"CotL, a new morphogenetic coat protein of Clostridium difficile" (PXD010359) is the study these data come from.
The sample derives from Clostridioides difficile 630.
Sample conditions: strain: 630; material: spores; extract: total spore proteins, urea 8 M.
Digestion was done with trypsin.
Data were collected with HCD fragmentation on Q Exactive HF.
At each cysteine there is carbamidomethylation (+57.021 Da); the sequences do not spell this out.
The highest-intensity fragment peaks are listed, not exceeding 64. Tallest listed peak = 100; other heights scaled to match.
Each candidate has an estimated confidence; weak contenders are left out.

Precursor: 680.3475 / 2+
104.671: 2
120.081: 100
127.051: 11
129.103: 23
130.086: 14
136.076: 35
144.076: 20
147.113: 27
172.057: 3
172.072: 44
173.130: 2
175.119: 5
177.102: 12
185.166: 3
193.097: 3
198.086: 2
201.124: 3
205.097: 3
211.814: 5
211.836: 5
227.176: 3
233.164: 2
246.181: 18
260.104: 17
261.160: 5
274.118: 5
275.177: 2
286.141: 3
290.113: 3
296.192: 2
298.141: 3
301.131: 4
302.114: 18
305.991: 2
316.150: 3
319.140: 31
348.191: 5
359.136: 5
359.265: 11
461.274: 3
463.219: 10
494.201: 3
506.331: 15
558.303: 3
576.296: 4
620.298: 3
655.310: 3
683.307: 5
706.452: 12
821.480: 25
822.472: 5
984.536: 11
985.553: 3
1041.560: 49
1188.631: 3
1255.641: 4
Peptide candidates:
- NGFGYDSLFIVK (very high, 99%)
Modified residues: none
Share of listed intensity explained: 83%
Backbone bonds with an ion: 9 of 11
Fragment ions: 120.08 = immonium F | 1041.56 = y9 | 172.07 = b2 | 136.08 = immonium Y | 319.14 = b3 | 147.11 = y1 | 821.48 = y7 | 129.10 = y1-H2O | 144.08 = a2 | 246.18 = y2 | 302.11 = b3-NH3 | 506.33 = y4 | 130.09 = y1-NH3 | 177.10 = internal-GF-CO | 706.45 = y6 | 359.27 = y3 | 984.54 = y8 | 463.22 = internal-DSLF | 348.19 = internal-SLF | 261.16 = internal-LF | 359.14 = b4-NH3 | 301.13 = b3-H2O | 298.14 = internal-DSL-H2O | 461.27 = internal-SLFI | 316.15 = internal-DSL | 1188.63 = y10 | 205.10 = internal-GF | 201.12 = internal-SL | 233.16 = internal-LF-CO | 173.13 = internal-SL-CO